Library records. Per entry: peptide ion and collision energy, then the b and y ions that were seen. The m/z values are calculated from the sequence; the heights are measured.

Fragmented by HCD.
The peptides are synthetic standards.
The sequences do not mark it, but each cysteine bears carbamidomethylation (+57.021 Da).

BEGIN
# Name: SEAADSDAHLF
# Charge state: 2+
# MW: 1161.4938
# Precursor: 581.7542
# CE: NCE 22
Peak m/z | norm. int. | Ion
----- | ----- | -----
166.09 | 36 | y1
217.08 | 72 | b2
288.12 | 44 | b3
359.16 | 19 | b4
416.23 | 20 | y3
473.72 | 13 | y9++
474.18 | 5 | b5
487.27 | 4 | y4
602.29 | 6 | y5
689.33 | 23 | y6
804.35 | 56 | y7
875.39 | 49 | y8
946.43 | 100 | y9
END

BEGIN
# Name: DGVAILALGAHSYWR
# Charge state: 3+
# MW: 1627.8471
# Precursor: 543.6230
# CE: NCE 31
Peak m/z | norm. int. | Ion
----- | ----- | -----
173.06 | 24 | b2
175.12 | 10 | y1
272.12 | 79 | b3
343.16 | 35 | b4
361.20 | 3 | y2
374.68 | 15 | y5++
438.71 | 23 | y7++
456.25 | 7 | b5
495.25 | 57 | y8++
524.26 | 7 | y3
530.77 | 66 | y9++
587.31 | 100 | y10++
611.29 | 32 | y4
643.85 | 39 | y11++
679.37 | 88 | y12++
728.91 | 2 | y13++
748.35 | 40 | y5
819.39 | 18 | y6
876.41 | 95 | y7
989.50 | 41 | y8
1060.53 | 36 | y9
1173.62 | 16 | y10
END

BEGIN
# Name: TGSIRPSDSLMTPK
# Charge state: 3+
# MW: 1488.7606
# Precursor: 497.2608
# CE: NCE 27
Peak m/z | norm. int. | Ion
----- | ----- | -----
147.11 | 8 | y1
159.08 | 28 | b2
244.17 | 34 | y2
246.11 | 7 | b3
258.15 | 3 | b5++
345.21 | 8 | y3
476.25 | 24 | y4
488.24 | 4 | y9++
566.29 | 33 | y10++
589.34 | 4 | y5
622.84 | 24 | y11++
666.35 | 86 | y12++
676.37 | 10 | y6
694.86 | 100 | y13++
901.44 | 4 | b9
975.48 | 4 | y9
1145.56 | 6 | b11
END

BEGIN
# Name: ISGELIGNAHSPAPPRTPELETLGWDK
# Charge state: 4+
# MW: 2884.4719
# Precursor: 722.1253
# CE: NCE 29
Peak m/z | norm. int. | Ion
----- | ----- | -----
147.11 | 5 | y1
201.12 | 36 | b2
258.14 | 2 | b3
262.14 | 6 | y2
360.19 | 1 | y6++
387.19 | 28 | b4
448.22 | 2 | y3
482.25 | 3 | y12+++
496.76 | 1 | b10++
500.27 | 12 | b5
505.24 | 5 | y4
540.28 | 2 | b11++
546.95 | 2 | y14+++
594.30 | 1 | y10++
602.98 | 2 | y16+++
613.36 | 3 | b6
618.32 | 2 | y5
631.99 | 1 | y17+++
670.38 | 1 | b7
677.68 | 3 | y18+++
701.36 | 2 | y19+++
719.37 | 2 | y6
722.88 | 10 | y12++
723.04 | 2 | b21+++
739.37 | 4 | y20+++
758.38 | 40 | y21+++
771.40 | 2 | y13++
784.42 | 1 | b8
796.08 | 41 | y22+++
819.93 | 11 | y14++
833.77 | 35 | y23+++
848.41 | 1 | y7
855.45 | 2 | y15++
855.46 | 2 | b9
875.45 | 1 | b25+++
876.79 | 8 | y24+++
895.79 | 85 | y25+++
903.97 | 28 | y16++
924.80 | 100 | y26+++
947.49 | 16 | y17++
961.50 | 1 | y8
963.00 | 1 | b19++
992.52 | 1 | b10
1016.02 | 8 | y18++
1051.54 | 4 | y19++
1108.56 | 2 | y20++
1134.58 | 2 | b22++
1137.07 | 17 | y21++
1187.59 | 1 | y10
1193.61 | 5 | y22++
END